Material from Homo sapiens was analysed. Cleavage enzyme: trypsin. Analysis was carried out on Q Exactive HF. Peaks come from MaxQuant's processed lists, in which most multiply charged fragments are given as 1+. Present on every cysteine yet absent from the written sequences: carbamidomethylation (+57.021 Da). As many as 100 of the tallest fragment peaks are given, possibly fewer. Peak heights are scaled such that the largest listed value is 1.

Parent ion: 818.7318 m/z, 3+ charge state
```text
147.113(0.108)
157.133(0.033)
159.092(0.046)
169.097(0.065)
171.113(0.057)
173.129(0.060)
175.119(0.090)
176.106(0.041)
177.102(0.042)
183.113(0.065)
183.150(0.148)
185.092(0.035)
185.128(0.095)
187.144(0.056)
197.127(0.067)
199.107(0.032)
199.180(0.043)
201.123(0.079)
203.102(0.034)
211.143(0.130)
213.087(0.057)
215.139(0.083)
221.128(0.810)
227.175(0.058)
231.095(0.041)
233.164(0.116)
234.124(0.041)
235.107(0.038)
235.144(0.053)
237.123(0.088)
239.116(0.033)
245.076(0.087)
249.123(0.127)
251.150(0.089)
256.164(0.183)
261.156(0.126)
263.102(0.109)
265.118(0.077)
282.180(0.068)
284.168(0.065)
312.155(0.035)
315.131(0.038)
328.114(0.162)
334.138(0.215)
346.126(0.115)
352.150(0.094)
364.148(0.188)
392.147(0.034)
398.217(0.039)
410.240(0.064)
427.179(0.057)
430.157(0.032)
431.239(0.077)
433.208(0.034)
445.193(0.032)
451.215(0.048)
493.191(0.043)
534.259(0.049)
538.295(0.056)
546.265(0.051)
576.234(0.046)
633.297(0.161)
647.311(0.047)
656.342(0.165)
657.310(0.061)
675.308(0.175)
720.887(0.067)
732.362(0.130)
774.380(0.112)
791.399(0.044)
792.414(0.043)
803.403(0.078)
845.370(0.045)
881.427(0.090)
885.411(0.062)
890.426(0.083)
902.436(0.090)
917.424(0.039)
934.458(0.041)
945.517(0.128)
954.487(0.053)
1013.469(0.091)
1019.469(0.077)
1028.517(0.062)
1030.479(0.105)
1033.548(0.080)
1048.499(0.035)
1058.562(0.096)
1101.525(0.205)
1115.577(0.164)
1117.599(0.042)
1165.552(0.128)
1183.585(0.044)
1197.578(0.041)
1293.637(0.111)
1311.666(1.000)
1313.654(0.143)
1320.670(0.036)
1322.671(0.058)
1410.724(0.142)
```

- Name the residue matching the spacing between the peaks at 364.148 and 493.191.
  Observed difference: 129.043. Matching residue: glutamate (E). Residue mass: 129.043.

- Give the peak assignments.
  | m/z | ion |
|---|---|
| 147.113 | y1 |
| 284.168 | y2 |
| 431.239 | y3 |
| 546.265 | y4 |
| 675.308 | y5 |
| 774.380 | y6 |
| 902.436 | y7 |
| 1030.479 | y8 |
| 1101.525 | y9 |
| 1311.666 | y11 |
| 656.342 | y11^2 |
| 1410.724 | y12 |
| 881.427 | y15^2 |
| 249.123 | b2 |
| 364.148 | b3 |
| 493.191 | b4 |
| 657.310 | y5-18 |
| 885.411 | y7-17 |
| 1013.469 | y8-17 |
| 1197.578 | y10-17 |
| 1293.637 | y11-18 |
| 576.234 | b5-18 |
| 221.128 | a2 |
| 157.133 | internal LA-28 |
| 173.129 | internal TV-28 |
| 183.113 | internal TV-18 |
| 183.150 | internal PL-28 |
| 185.128 | internal LA |
| 197.127 | internal VP |
| 201.123 | internal TV |
| 203.102 | internal ET-28 |
| 211.143 | internal PL |
| 213.087 | internal ET-18 |
| 231.095 | internal ET |
| 235.107 | internal FD-28 |
| 237.123 | internal TY-28 |
| 245.076 | internal DE |
| 263.102 | internal FD |
| 265.118 | internal TY |
| 282.180 | internal PLA |
| 328.114 | internal DET-18 |
| 334.138 | internal STY-18 |
| 346.126 | internal DET |
| 352.150 | internal STY |
| 392.147 | internal FDE |
| 410.240 | internal PLAQ |
| 445.193 | internal DETV |
| 451.215 | internal VSTY |
| 538.295 | internal PLAQQ |

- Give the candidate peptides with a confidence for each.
  TFDETVSTYVPLAQQVEDFHK (confidence 0.99)

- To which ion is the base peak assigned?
  The annotation at m/z 1311.666 is y11, which stands for the last 11 residues (PLAQQVEDFHK), charge 1+.

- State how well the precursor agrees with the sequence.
  Calculated m/z: 818.7323; error: -0.6 ppm.